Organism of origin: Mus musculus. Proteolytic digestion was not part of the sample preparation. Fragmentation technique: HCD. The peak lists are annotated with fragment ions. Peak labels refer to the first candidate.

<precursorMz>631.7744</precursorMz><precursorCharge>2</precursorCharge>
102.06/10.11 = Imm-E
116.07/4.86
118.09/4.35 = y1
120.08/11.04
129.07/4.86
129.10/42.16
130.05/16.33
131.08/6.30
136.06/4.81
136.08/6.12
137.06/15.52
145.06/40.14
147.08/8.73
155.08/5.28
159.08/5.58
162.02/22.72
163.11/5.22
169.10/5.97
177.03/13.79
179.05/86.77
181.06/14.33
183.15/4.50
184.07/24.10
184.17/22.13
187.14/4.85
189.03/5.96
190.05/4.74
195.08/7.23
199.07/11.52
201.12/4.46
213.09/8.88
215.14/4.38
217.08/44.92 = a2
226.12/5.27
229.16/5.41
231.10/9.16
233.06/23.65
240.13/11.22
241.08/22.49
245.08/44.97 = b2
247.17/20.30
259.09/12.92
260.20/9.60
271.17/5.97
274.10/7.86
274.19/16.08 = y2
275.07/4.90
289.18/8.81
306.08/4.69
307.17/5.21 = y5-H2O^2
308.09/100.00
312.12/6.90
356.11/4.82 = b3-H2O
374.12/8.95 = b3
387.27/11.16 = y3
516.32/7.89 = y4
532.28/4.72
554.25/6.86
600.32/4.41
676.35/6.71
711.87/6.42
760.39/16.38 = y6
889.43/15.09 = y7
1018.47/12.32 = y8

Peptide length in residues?
Its length is 10 residues.

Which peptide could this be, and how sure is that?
{"DEEEEDEIRV": 0.99}

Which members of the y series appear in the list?
y1, y2, y3, y4, y6, y7 and y8.

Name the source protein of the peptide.
Cdc42 effector protein 4 (Cdc42ep4, Q9JM96), residues 340 to 349.

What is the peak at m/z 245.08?
You are looking at b2 at m/z 245.08, which corresponds to the first 2 residues (DE), charge 1+.